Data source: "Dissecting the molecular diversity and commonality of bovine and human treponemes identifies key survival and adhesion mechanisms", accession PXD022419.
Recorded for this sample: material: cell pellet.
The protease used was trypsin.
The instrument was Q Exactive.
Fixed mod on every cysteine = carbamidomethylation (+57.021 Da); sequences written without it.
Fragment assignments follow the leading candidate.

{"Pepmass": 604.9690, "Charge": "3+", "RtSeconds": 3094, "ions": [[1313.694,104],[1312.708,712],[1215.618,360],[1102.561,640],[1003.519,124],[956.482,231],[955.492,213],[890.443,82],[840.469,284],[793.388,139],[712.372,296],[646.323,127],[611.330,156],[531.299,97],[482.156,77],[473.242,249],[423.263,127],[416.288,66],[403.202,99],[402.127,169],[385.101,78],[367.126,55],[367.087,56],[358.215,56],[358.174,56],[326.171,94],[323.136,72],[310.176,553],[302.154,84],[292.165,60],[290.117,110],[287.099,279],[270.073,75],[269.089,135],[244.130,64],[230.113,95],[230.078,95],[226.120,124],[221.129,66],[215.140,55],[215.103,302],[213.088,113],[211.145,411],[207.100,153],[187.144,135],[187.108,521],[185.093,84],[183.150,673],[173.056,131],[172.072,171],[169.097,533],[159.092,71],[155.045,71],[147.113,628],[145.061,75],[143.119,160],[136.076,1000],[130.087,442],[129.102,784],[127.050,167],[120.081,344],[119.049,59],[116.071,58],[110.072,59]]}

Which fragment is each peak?
120.081 (imm. F) | 129.102 (y1-18) | 130.087 (y1-17) | 136.076 (imm. Y) | 145.061 (int(DG-28)) | 147.113 (y1) | 172.072 (int(GN)) | 173.056 (int(DG)) | 183.150 (int(PL-28)) | 185.093 (int(DP-28)) | 187.108 (a2) | 211.145 (int(PL)) | 213.088 (int(DP)) | 215.103 (b2) | 230.078 (int(ND)) | 244.130 (a3) | 287.099 (int(DGN)) | 290.117 (int(TGM)) | 292.165 (y2-18) | 302.154 (int(GML)) | 310.176 (y2) | 326.171 (int(DPL)) | 358.215 (int(PLF)) | 402.127 (int(DGND)) | 403.202 (int(TGML)) | 423.263 (y3) | 473.242 (int(DPLF)) | 611.330 (y5) | 712.372 (y6) | 840.469 (y7) | 955.492 (y8) | 1102.561 (y9) | 1312.708 (y11)

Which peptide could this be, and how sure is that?
1) VDGNDPLFDKTGMLYK, 99%

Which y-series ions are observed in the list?
y1, y2, y3, y5, y6, y7, y8, y9 and y11.